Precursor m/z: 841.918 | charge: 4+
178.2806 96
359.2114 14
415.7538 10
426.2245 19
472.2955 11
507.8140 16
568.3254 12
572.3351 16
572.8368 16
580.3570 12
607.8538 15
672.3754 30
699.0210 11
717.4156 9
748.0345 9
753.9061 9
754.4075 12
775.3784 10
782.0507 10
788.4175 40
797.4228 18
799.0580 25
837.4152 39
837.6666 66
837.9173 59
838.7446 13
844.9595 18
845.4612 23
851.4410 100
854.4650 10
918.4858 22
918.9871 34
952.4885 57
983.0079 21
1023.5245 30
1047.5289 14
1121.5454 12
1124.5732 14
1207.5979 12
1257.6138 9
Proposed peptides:
  RNIPVHILAEAEYSIEEEM[+15.9949]TATPADFFVR: very strong
PTMs: oxidation on M19
Theoretical neutral mass: 3363.6445 Da
Cleavages seen: 18 of 28
Species: Bacillus subtilis
Precursor neutral mass: 3363.643 Da
Annotation:
178.2806 96 = n/a
359.2114 14 = b6²⁺
415.7538 10 = b7²⁺
426.2245 19 = y7²⁺
472.2955 11 = b8²⁺
507.8140 16 = b9²⁺
568.3254 12 = y4
572.3351 16 = b10²⁺
572.8368 16 = b10²⁺ iso1
580.3570 12 = b5
607.8538 15 = b11²⁺
672.3754 30 = b12²⁺
699.0210 11 = n/a
717.4156 9 = b6
748.0345 9 = n/a
753.9061 9 = b13²⁺
754.4075 12 = b13²⁺ iso1
775.3784 10 = n/a
782.0507 10 = n/a
788.4175 40 = b14-H2O²⁺
797.4228 18 = b14²⁺
799.0580 25 = n/a
837.4152 39 = precursor-H2O⁴⁺
837.6666 66 = precursor-NH3⁴⁺
837.9173 59 = precursor-NH3⁴⁺ iso1
838.7446 13 = b22³⁺
844.9595 18 = b15-H2O²⁺
845.4612 23 = b15-H2O²⁺ iso1
851.4410 100 = y7
854.4650 10 = n/a
918.4858 22 = b16²⁺
918.9871 34 = b16²⁺ iso1
952.4885 57 = y8
983.0079 21 = b17²⁺
1023.5245 30 = y9
1047.5289 14 = b18²⁺
1121.5454 12 = n/a
1124.5732 14 = y10
1207.5979 12 = n/a
1257.6138 9 = b22²⁺

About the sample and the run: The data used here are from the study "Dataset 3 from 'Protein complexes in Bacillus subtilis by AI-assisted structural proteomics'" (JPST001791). organism=Bacillus subtilis subsp. subtilis str. 168. Sample details: strain: 168; material: cells, soluble proteome; treatment: in-cell crosslinking with DSSO; extract: crosslinked peptides enriched by cation exchange and size exclusion chromatography. Enzyme: trypsin. Instrument for these spectra: Orbitrap Fusion Lumos.